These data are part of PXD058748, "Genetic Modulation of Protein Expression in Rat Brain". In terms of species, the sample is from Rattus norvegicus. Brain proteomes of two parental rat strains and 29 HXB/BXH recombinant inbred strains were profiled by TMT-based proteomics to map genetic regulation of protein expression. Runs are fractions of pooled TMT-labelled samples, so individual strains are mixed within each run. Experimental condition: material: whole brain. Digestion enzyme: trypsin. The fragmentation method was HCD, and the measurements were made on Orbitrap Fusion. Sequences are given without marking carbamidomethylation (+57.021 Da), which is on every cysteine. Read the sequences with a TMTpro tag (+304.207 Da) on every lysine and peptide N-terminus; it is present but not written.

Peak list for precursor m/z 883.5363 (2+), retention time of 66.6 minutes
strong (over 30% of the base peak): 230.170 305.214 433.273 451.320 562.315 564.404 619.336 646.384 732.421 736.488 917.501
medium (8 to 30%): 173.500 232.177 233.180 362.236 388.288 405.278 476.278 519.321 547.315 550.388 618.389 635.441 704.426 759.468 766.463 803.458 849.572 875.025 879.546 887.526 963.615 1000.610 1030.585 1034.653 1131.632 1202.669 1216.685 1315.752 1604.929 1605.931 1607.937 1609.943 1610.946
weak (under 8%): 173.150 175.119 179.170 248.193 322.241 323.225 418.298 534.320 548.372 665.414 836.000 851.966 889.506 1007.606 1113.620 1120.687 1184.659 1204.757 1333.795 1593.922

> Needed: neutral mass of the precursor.
Result 1765.058 Da; calc: (m/z − 1.00728) × 2.

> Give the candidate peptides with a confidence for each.
GNAVLQITDVK, 99%

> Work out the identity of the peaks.
305.214,cleaved tag
362.236,b(1)
451.320,y(1)
476.278,b(2)
519.321,a(3)
547.315,b(3)
550.388,y(2)
618.389,a(4)
646.384,b(4)
665.414,y(3)
759.468,b(5)
766.463,y(4)
875.025,parent-NH3++
879.546,y(5)
887.526,b(6)
1000.610,b(7)
1007.606,y(6)
1120.687,y(7)
1216.685,b(9)
1315.752,b(10)